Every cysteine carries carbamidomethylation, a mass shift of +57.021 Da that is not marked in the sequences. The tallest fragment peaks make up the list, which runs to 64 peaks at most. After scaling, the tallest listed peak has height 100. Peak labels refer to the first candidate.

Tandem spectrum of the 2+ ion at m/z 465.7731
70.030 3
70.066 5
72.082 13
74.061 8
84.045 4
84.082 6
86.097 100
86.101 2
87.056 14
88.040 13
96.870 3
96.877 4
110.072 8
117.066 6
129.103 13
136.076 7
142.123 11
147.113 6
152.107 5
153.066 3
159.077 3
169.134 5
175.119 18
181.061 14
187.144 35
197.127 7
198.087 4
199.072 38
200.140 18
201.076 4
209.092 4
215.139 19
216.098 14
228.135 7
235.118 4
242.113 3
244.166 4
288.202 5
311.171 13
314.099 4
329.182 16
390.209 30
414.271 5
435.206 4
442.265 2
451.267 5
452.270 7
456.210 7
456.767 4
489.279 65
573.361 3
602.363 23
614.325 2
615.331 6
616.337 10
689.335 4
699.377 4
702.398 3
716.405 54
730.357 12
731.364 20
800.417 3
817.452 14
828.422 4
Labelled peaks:
86.097 imm. L/I
489.279 y(4)
716.405 y(6)
187.144 a(2)
390.209 y(3)
602.363 y(5)
215.139 b(2)
175.119 y(1)
200.140 int. NI-CO
329.182 b(3)
216.098 int. TN
87.056 imm. N
817.452 y(7)
311.171 b(3)-H2O
72.082 imm. V
74.061 imm. T
228.135 int. NI
197.127 b(2)-H2O
414.271 a(4)
699.377 y(6)-NH3
198.087 int. TN-H2O
84.045 imm. Q-NH3
456.767 precursor-H2O^2
442.265 b(4)
Likeliest peptide: LTNIVSQR, probability 0.99
Modifications: none; Molecular formula: C39H71N13O13; Calculated mass: 929.5294 Da; Error: +2.4 ppm; Bonds covered: 6 of 7; Neutral mass: 929.532 Da; Order not shown by the fragments: S6-Q7

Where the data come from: Conditions of this sample: organism: Synechococcus; treatment: cyanophage infection. Proteolysis was carried out with trypsin. Run on Q Exactive, fragmented with HCD.